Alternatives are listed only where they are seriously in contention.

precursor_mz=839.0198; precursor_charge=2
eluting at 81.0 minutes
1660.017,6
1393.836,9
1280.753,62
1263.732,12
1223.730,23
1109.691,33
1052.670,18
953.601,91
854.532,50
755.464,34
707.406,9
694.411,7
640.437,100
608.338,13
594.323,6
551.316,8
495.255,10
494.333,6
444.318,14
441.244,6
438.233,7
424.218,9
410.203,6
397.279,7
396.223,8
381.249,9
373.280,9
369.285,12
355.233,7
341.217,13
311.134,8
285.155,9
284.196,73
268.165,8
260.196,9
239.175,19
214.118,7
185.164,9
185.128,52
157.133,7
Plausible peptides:
1. LAVIGNGVVVDPVALLK (99%)
Share of listed intensity explained: 87%
Bond coverage: 13 of 16
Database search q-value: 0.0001
Protein match: Adenylosuccinate synthetase (purA, P65884)
Observed mass: 1676.025 Da
Order not shown by the fragments: L1-A2, P12-V13, L16-K17
Fragment ions:
1660.017,6 [n/a]
1393.836,9 [y14]
1280.753,62 [y13]
1263.732,12 [y13-NH3]
1223.730,23 [y12]
1109.691,33 [y11]
1052.670,18 [y10]
953.601,91 [y9]
854.532,50 [y8]
755.464,34 [y7]
707.406,9 [b8-NH3]
694.411,7 [n/a]
640.437,100 [y6]
608.338,13 [b7-NH3]
594.323,6 [n/a]
551.316,8 [b6-NH3]
495.255,10 [n/a]
494.333,6 [int(PVALL)]
444.318,14 [y4]
441.244,6 [n/a]
438.233,7 [n/a]
424.218,9 [n/a]
410.203,6 [n/a]
397.279,7 [b4]
396.223,8 [n/a]
381.249,9 [int(PVAL)]
373.280,9 [y3]
369.285,12 [a4]
355.233,7 [int(GVVV)]
341.217,13 [int(AVIG)]
311.134,8 [n/a]
285.155,9 [int(IGN)]
284.196,73 [b3]
268.165,8 [int(PVA)]
260.196,9 [y2]
239.175,19 [n/a]
214.118,7 [n/a]
185.164,9 [n/a]
185.128,52 [b2]
157.133,7 [a2]

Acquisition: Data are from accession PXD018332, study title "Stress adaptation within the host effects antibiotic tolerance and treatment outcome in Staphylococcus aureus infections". The sample derives from Staphylococcus aureus. The study asks how host-mediated stress (acidic pH, neutrophils, murine abscesses) and antibiotic treatment promote antibiotic-tolerant persisters in Staphylococcus aureus. Proteomics of insoluble protein fractions was used to link protein aggregation with dormancy and regrowth. Sample details: extract: insoluble protein fraction, trypsin digest. Peptides were produced with trypsin as the protease. Instrument used: Q Exactive.